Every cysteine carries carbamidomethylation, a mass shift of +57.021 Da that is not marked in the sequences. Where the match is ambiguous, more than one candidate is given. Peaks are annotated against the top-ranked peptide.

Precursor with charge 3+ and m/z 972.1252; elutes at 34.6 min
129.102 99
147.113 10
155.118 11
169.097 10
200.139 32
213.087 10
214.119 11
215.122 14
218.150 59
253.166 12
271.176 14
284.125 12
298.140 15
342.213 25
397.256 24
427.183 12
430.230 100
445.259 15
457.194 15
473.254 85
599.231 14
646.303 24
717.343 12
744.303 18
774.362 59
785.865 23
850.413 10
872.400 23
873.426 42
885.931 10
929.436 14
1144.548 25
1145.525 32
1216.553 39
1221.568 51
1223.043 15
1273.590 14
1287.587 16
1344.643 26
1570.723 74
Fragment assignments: y1 +K = 147.113, y2 +A = 218.150, y4 +PD = 430.230, y6 +SE = 646.303, y7 +A = 717.343, y8 +G = 774.362, y9 +V = 873.426, y12 +GDV = 1144.548, y13 +E = 1273.590, y16 +PAE = 1570.723, y16++ = 785.865, y24++ = 1221.568, b2 +KA = 200.139, b3 +A = 271.176, b4 +A = 342.213, b5 +M = 473.254, b9 = 929.436, b11 +SE = 1145.525, b12 +A = 1216.553, b13 +K = 1344.643, y1-H2O = 129.102, b3-H2O = 253.166, a5 = 445.259, PA internal = 169.097, PD internal = 213.087, AAA internal = 214.119, PDA internal = 284.125, PAE internal = 298.140, PAEE internal = 427.183, PTEE internal = 457.194, PAEEGD internal = 599.231
Match: KAAAMPTEESEAKPAEEGDVVGASEPDAK, probability 99%
PTMs: none | Chemical formula: C121H196N32O49S | Calculated monoisotopic mass: 2913.3550 Da | Precursor mass error: -0.4 ppm | Share of listed intensity explained: 88% | Bond coverage: 17 of 28 | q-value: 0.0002

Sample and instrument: Biological source: Mycobacterium tuberculosis TBR27. The sample: material: inner membrane domain fraction; medium: Middlebrook 7H9 with OADC. For digestion, trypsin was used. Run on Q Exactive.